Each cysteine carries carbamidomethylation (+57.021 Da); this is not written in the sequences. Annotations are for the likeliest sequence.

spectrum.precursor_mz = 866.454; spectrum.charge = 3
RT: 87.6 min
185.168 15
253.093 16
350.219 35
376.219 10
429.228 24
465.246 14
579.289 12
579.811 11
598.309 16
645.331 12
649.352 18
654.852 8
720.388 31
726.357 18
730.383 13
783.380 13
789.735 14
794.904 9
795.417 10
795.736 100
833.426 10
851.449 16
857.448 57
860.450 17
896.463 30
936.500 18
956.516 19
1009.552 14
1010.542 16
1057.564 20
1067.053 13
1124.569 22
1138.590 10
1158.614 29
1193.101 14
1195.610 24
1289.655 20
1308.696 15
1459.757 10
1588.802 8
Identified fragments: 376.219 (y3), 649.352 (y6), 720.388 (y7), 857.448 (y8), 429.228 (y8++), 956.516 (y9), 1057.564 (y10), 1158.614 (y11), 579.811 (y11++), 1289.655 (y12), 645.331 (y12++), 1459.757 (y14), 730.383 (y14++), 1588.802 (y15), 794.904 (y15++), 851.449 (y16++), 936.500 (y18++), 1067.053 (y20++), 1124.569 (y21++), 1193.101 (y22++), 795.736 (y22+++), 833.426 (y23+++), 350.219 (b3), 465.246 (b4), 579.289 (b5), 726.357 (b6), 783.380 (b7), 896.463 (b8), 1009.552 (b9), 1138.590 (b10), 1195.610 (b11), 598.309 (b11++), 1308.696 (b12), 654.852 (b12++), 185.168 (a2), 860.450 (p-H2O+++), 253.093 (internal-HD)
Candidates, best first:
1. VIHDNFGIIEGLMTTVHATTATQK | 0.99
Formula: C114H185N31O36S
Calculated mass: 2596.3319 Da
Matched intensity: 95%
Bonds covered: 19 of 23
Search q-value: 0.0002
From protein: Glyceraldehyde-3-phosphate dehydrogenase (WBGene00102337, A0A2A6CVU0)
Precursor neutral mass: 2596.340 Da
Stretches of unproven order: T19-A21, T22-K24

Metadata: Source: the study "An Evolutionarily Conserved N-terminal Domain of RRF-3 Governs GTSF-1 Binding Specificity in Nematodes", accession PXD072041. Species listed for the study: Caenorhabditis briggsae and Pristionchus pacificus. Gravid adult lysate immunoprecipitation; short SDS-PAGE run, in-gel trypsin digestion, StageTip desalting; nano-LC C18 94 min gradient on Q Exactive Plus, top 10 data-dependent acquisition, label-free quantification with MaxQuant. Conditions of this sample: material: whole animals (gravid adults); genotype: wild type; treatment: IgG control (rabbit IgG); time: adult; extract: immunoprecipitation. Proteolysis was carried out with trypsin. For these measurements the instrument was Q Exactive Plus and fragmentation was done by HCD.